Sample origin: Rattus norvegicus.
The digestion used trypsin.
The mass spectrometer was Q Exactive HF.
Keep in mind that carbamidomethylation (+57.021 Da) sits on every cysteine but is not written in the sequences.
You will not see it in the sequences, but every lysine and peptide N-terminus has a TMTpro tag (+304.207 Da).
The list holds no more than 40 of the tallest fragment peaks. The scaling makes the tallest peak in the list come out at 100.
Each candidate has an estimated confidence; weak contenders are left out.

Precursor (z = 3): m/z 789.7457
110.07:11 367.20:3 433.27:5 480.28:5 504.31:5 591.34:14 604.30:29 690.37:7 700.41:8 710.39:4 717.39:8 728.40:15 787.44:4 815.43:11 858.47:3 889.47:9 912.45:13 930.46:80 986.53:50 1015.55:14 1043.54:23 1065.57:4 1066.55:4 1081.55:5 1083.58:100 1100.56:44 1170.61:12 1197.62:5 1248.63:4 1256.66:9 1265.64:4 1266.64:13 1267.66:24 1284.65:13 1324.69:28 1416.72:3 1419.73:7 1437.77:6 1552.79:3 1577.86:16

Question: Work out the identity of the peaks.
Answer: y6 (604.30) | y7 +L (717.39) | y9 +TA (889.47) | y10 +P (986.53) | y11 +P (1083.58) | y12 +S (1170.61) | y13 +P (1267.66) | y14 +G (1324.69) | y15 +L (1437.77) | y16 +D (1552.79) | b1 +Q (433.27) | b2 +A (504.31) | b3 +S (591.34) | b4 +H (728.40) | b5 +S (815.43) | b6 +D (930.46) | b7 +L (1043.54) | b8 +G (1100.56) | b9 +P (1197.62) | b10 +S (1284.65) | y11-H2O (1065.57) | y11-NH3 (1066.55) | b4-H2O (710.39) | b6-H2O (912.45) | b10-H2O (1266.64) | a4 (700.41) | a5 (787.44) | a7 (1015.55) | a10 (1256.66) | int. PPTA (367.20) | int. PPTAL (480.28) | imm H (110.07)

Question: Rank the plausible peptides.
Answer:
* QASHSDLGPSPPTALPSSASR: 99%

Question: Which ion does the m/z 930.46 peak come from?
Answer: m/z 930.46 is due to b6, that is, the first 6 residues (QASHSD), charge 1+.

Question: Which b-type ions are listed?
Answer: b1, b2, b3, b4, b5, b6, b7, b8, b9 and b10.

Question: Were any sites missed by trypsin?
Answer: Count: 0.

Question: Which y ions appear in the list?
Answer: y6, y7, y9, y10, y11, y12, y13, y14, y15 and y16.